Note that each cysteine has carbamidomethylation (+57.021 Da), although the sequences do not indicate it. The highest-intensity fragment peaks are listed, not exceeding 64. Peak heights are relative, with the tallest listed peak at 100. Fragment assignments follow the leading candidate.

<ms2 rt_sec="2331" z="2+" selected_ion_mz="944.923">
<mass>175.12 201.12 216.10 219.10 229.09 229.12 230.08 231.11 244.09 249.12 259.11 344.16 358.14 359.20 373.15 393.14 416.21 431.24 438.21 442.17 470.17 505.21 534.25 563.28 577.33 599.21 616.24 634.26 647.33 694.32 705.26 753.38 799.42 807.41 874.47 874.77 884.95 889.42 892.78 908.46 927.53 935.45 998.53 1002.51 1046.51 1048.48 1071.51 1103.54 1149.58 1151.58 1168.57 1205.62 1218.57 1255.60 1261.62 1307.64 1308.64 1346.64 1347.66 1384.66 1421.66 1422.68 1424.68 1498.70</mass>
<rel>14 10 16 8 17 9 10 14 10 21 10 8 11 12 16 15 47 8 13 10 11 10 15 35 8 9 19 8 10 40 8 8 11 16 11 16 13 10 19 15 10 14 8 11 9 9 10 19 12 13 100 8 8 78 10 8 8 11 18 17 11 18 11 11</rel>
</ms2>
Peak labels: y3 +PDK 359.20, y4 +G 416.21, y5 +F 563.28, y6 +M 694.32, y7 +I 807.41, y8 +T 908.46, y9 +Y 1071.51, y10 +P 1168.57, y11 +S 1255.60, y12 +E 1384.66, y13 +N 1498.70, b4 505.21, b5 +E 634.26, b2-H2O 259.11, b3-H2O 373.15, b5-H2O 616.24, a2 249.12, internal-NE-CO 216.10, internal-NN 229.09, internal-NE 244.09, internal-NNE 358.14
Assignment: EFNNESPYTIMFGPDK (very high)
Mods: none | Elemental formula: C85H121N19O28S | Share of listed intensity explained: 52% | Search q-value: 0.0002

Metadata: The material is from Nicotiana benthamiana. Sample conditions: material: leaf. The proteins had been digested by trypsin. How were the spectra acquired? On Q Exactive, using HCD.